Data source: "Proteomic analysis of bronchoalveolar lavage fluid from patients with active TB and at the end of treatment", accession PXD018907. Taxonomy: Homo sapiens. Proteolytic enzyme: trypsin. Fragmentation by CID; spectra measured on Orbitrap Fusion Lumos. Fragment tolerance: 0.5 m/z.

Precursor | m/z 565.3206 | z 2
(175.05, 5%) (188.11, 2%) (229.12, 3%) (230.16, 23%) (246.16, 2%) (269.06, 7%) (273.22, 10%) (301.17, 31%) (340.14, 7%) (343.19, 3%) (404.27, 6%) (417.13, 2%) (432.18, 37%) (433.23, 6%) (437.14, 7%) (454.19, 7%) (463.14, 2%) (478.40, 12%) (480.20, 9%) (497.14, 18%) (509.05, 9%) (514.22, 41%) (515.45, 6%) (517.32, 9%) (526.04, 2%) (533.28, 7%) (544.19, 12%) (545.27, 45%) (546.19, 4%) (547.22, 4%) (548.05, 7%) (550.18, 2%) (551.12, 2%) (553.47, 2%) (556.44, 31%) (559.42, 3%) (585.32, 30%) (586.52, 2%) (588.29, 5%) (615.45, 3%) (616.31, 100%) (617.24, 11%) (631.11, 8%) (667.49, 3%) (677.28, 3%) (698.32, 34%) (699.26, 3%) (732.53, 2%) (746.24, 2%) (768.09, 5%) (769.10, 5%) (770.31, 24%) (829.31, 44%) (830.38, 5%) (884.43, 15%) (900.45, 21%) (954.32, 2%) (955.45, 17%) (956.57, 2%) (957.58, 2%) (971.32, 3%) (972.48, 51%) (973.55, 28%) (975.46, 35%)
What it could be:
1. (+229.16)-AMLAPGNAR | 99%
Mods: a TMT 6/10/11-plex tag on the N-terminus; Chemical formula: C45[13C]4H85N14[15N]O13S; Calculated monoisotopic mass: 1128.6277 Da; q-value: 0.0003; Protein match: Scavenger receptor cysteine-rich domain-containing protein DMBT1 (DMBT1, Q9UGM3); Location: 540-548; Neutral mass: 1128.627 Da; Cleavage: one end was not made by the enzyme; Order not shown by the fragments: none
Matched peaks:
y1: 175.05
y2-NH3: 229.12
y2: 246.16
a1: 273.22
b1: 301.17
y3-NH3: 343.19
a2: 404.27
y4: 417.13
b2: 432.18
b2 13C: 433.23
y5-NH3: 497.14
y5: 514.22
a3: 517.32
b3: 545.27
b3 13C: 546.19
parent-H2O 2+: 556.44
y6: 585.32
a4: 588.29
b4: 616.31
b4 13C: 617.24
y7: 698.32
y7 13C: 699.26
b6: 770.31
y8: 829.31
y8 13C: 830.38
b7: 884.43
b8: 955.45
b8 13C: 956.57